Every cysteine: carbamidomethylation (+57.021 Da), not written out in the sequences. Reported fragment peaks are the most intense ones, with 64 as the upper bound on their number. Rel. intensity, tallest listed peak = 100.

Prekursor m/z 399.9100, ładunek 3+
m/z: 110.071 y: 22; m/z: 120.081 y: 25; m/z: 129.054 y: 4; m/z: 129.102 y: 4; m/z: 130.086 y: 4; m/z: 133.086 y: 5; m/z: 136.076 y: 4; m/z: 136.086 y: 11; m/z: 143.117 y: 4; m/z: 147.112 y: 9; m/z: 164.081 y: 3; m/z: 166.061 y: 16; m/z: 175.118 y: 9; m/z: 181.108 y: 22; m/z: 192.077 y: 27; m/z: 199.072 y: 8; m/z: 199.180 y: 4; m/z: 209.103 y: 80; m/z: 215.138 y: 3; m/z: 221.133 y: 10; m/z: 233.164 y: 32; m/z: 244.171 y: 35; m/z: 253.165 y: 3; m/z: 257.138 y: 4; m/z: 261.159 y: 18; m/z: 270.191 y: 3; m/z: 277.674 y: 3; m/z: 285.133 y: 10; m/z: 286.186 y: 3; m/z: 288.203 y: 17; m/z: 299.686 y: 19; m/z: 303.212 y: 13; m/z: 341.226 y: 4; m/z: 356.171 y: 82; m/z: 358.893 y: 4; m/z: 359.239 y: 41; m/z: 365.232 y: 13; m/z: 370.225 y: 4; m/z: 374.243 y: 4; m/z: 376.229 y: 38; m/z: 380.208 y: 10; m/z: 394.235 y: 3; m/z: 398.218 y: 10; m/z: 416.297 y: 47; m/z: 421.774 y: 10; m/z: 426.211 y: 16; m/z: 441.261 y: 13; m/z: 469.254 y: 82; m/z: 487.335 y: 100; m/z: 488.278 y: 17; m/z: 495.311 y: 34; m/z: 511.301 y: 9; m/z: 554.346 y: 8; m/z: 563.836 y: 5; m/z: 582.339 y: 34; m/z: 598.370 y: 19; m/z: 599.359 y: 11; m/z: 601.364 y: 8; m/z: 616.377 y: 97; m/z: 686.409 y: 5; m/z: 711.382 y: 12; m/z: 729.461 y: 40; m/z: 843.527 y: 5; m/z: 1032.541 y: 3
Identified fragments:
m/z 147.11: y1 +K
m/z 303.21: y2 +R
m/z 416.30: y3 +L
m/z 487.34: y4 +A
m/z 244.17: y4++
m/z 616.38: y5 +E
m/z 729.46: y6 +L
m/z 365.23: y6++
m/z 421.77: y7++ +L
m/z 495.31: y8++ +F
m/z 563.84: y9++ +H
m/z 376.23: y9+++
m/z 209.10: b2 +AH
m/z 356.17: b3 +F
m/z 469.25: b4 +L
m/z 582.34: b5 +L
m/z 711.38: b6 +E
m/z 129.10: y1-H2O
m/z 130.09: y1-NH3
m/z 286.19: y2-NH3
m/z 598.37: y5-H2O
m/z 299.69: y5-H2O++
m/z 181.11: a2
m/z 441.26: a4
m/z 554.35: a5
m/z 394.24: p-NH3+++
m/z 599.36: p++
m/z 233.16: int(FL-CO)
m/z 257.14: int(HF-CO)
m/z 261.16: int(FL)
m/z 270.19: int(LR)
m/z 285.13: int(HF)
m/z 341.23: int(ALR)
m/z 374.24: int(FLL)
m/z 398.22: int(HFL)
m/z 511.30: int(HFLL)
m/z 110.07: H immonium
m/z 120.08: F immonium
Shortlist:
* AHFLLEALRK (90%)
Modifications: none
Elemental formula: C56H92N16O13
Calculated monoisotopic mass: 1196.7030 Da
Precursor error: +4.3 ppm
Share of listed intensity explained: 80%
Bond coverage: 9 of 9
Organism: Homo sapiens
Observed mass: 1196.708 Da

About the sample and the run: Sample organism: Homo sapiens. How were the ions fragmented? By HCD.